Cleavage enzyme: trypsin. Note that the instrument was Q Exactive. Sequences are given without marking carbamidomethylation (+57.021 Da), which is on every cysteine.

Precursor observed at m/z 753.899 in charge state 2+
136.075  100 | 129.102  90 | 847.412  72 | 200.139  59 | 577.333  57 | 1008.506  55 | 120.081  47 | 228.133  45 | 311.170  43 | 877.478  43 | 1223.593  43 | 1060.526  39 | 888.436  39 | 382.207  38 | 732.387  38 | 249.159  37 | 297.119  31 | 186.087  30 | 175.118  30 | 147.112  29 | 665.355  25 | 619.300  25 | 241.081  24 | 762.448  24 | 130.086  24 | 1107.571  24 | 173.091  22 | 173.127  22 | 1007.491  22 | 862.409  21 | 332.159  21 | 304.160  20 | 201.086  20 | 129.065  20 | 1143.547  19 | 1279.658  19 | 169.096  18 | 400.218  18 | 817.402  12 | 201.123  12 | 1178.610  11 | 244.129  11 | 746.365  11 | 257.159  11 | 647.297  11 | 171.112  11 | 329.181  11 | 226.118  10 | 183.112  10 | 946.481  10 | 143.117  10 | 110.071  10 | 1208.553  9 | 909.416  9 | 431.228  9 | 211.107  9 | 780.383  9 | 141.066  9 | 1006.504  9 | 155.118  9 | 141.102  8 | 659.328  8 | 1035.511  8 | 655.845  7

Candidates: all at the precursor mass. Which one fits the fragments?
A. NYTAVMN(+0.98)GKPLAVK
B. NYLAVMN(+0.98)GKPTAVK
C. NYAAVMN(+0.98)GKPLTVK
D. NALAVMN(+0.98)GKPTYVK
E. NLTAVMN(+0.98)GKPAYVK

It's E: NLTAVMN(+0.98)GKPAYVK. Matching b and y ions: 1 for A, 1 for B, 1 for C, 2 for D and 11 for E.

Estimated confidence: 0.98
Peak identities: y1-H2O (129.102), y1-NH3 (130.086), imm(Y) (136.075), y1 (147.112), a2 (200.139), b2-NH3 (211.107), b2 (228.133), b3-H2O (311.170), b3 (329.181), internal-PAY (332.159), b4-H2O (382.207), b4 (400.218), internal-PAYV (431.228), y5 (577.333), y7 (762.448), y8 (877.478), y9 (1008.506), y10 (1107.571), y11 (1178.610), y12 (1279.658)